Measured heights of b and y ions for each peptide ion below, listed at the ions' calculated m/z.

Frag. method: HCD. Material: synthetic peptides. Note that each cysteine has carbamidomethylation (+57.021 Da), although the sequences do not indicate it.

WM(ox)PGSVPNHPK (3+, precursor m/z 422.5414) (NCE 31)
m/z 147.1128 I 5 (y1); m/z 244.1656 I 40 (y2); m/z 248.1373 I 1 (y4 2+); m/z 296.6637 I 38 (y5 2+); m/z 334.1220 I 67 (b2)
m/z 346.1979 I 1 (y6 2+); m/z 381.2245 I 17 (y3); m/z 418.2247 I 1 (y8 2+); m/z 431.1747 I 1 (b3); m/z 466.7511 I 7 (y9 2+)
m/z 488.1962 I 6 (b4); m/z 495.2674 I 15 (y4); m/z 540.2687 I 1 (y10 2+); m/z 575.2283 I 11 (b5); m/z 592.3202 I 100 (y5)
m/z 674.2966 I 2 (b6); m/z 691.3886 I 2 (y6); m/z 778.4206 I 3 (y7); m/z 835.4421 I 9 (y8); m/z 932.4948 I 1 (y9)

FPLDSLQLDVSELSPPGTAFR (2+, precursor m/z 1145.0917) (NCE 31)
m/z 175.1190 I 8 (y1); m/z 245.1284 I 13 (b2); m/z 322.1874 I 4 (y2); m/z 358.2125 I 6 (b3); m/z 393.2245 I 5 (y3)
m/z 473.2395 I 18 (b4); m/z 494.2722 I 1 (y4); m/z 551.2936 I 4 (y5); m/z 560.2715 I 8 (b5); m/z 648.3464 I 12 (y6)
m/z 673.3555 I 8 (b6); m/z 745.3992 I 100 (y7); m/z 801.4141 I 17 (b7); m/z 832.4312 I 40 (y8); m/z 914.4982 I 7 (b8)
m/z 945.5153 I 18 (y9); m/z 1029.5251 I 13 (b9); m/z 1071.5575 I 2 (y20 2+); m/z 1074.5579 I 12 (y10); m/z 1128.5935 I 6 (b10)
m/z 1161.5898 I 36 (y11); m/z 1260.6583 I 20 (y12); m/z 1344.6682 I 1 (b12); m/z 1375.6852 I 23 (y13); m/z 1457.7522 I 1 (b13)
m/z 1488.7693 I 18 (y14); m/z 1544.7843 I 1 (b14); m/z 1616.8279 I 10 (y15); m/z 1729.9119 I 2 (y16); m/z 1816.9440 I 2 (y17)

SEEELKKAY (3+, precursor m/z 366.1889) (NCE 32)
m/z 182.0812 I 100 (y1); m/z 217.0819 I 31 (b2); m/z 253.1183 I 20 (y2); m/z 311.6998 I 22 (y5 2+); m/z 381.2133 I 63 (y3)
m/z 422.7242 I 4 (b7 2+); m/z 440.7424 I 7 (y7 2+); m/z 505.2637 I 5 (y8 2+); m/z 509.3082 I 52 (y4); m/z 622.3923 I 19 (y5)
m/z 751.4349 I 10 (y6)

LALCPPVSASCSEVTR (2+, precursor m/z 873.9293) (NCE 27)
m/z 185.1284 I 7 (b2); m/z 298.2125 I 10 (b3); m/z 458.2432 I 8 (b4); m/z 596.7850 I 5 (y11 2+); m/z 645.3113 I 100 (y12 2+)
m/z 725.3267 I 9 (y13 2+); m/z 838.3723 I 4 (y7); m/z 909.4095 I 3 (y8); m/z 996.4415 I 9 (y9); m/z 1095.5099 I 2 (y10)
m/z 1192.5626 I 13 (y11); m/z 1289.6155 I 63 (y12); m/z 1449.6461 I 3 (y13)

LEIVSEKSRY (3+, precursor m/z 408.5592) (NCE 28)
m/z 182.0812 I 1 (y1); m/z 243.1339 I 42 (b2); m/z 277.1583 I 2 (y4 2+); m/z 338.1823 I 2 (y2); m/z 341.6796 I 1 (y5 2+)
m/z 356.2180 I 2 (b3); m/z 385.1956 I 42 (y6 2+); m/z 425.2143 I 15 (y3); m/z 434.7298 I 60 (y7 2+); m/z 455.2864 I 1 (b4)
m/z 491.2718 I 97 (y8 2+); m/z 553.3093 I 20 (y4); m/z 555.7931 I 100 (y9 2+); m/z 682.3519 I 14 (y5); m/z 769.3839 I 88 (y6)
m/z 868.4523 I 30 (y7)

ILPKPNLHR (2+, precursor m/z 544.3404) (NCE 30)
m/z 175.1190 I 7 (y1); m/z 227.1754 I 13 (b2); m/z 318.6824 I 7 (y5 2+); m/z 382.7299 I 5 (y6 2+); m/z 431.2563 I 100 (y7 2+)
m/z 487.7983 I 13 (y8 2+); m/z 636.3576 I 68 (y5); m/z 764.4526 I 5 (y6); m/z 861.5054 I 49 (y7)

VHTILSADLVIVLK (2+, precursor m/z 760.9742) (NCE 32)
m/z 147.1128 I 20 (y1); m/z 237.1346 I 100 (b2); m/z 260.1969 I 20 (y2); m/z 338.1823 I 34 (b3); m/z 359.2653 I 14 (y3)
m/z 451.2664 I 5 (b4); m/z 472.3493 I 15 (y4); m/z 525.3031 I 4 (b10 2+); m/z 564.3504 I 4 (b5); m/z 571.4178 I 4 (y5)
m/z 684.5018 I 5 (y6); m/z 711.4399 I 13 (y13 2+); m/z 837.4465 I 10 (b8); m/z 870.5659 I 4 (y8); m/z 950.5306 I 14 (b9)
m/z 957.5979 I 21 (y9); m/z 1049.5990 I 16 (b10); m/z 1070.6820 I 28 (y10); m/z 1183.7660 I 21 (y11); m/z 1284.8137 I 38 (y12)

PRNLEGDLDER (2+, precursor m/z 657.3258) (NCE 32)
m/z 175.1190 I 17 (y1); m/z 254.1611 I 7 (b2); m/z 304.1616 I 100 (y2); m/z 368.2041 I 2 (b3); m/z 391.6932 I 1 (b7 2+)
m/z 419.1885 I 1 (y3); m/z 481.2881 I 1 (b4); m/z 505.7487 I 3 (b9 2+); m/z 532.2725 I 17 (y4); m/z 608.7994 I 2 (y10 2+)
m/z 610.3307 I 8 (b5); m/z 704.3210 I 6 (y6); m/z 782.3792 I 25 (b7); m/z 833.3635 I 3 (y7); m/z 895.4632 I 2 (b8)
m/z 946.4476 I 3 (y8); m/z 1010.4902 I 70 (b9); m/z 1060.4906 I 8 (y9); m/z 1139.5327 I 6 (b10)

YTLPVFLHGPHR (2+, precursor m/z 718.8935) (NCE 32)
m/z 175.1190 I 11 (y1); m/z 265.1183 I 20 (b2); m/z 358.7012 I 2 (y6 2+); m/z 409.2306 I 9 (y3); m/z 432.2354 I 14 (y7 2+)
m/z 466.2521 I 31 (y4); m/z 481.7696 I 5 (y8 2+); m/z 486.2711 I 13 (b8 2+); m/z 530.2960 I 86 (y9 2+); m/z 586.8380 I 22 (y10 2+)
m/z 603.3110 I 32 (y5); m/z 716.3951 I 19 (y6); m/z 863.4635 I 32 (y7); m/z 962.5319 I 14 (y8); m/z 1059.5847 I 100 (y9)
m/z 1172.6687 I 8 (y10)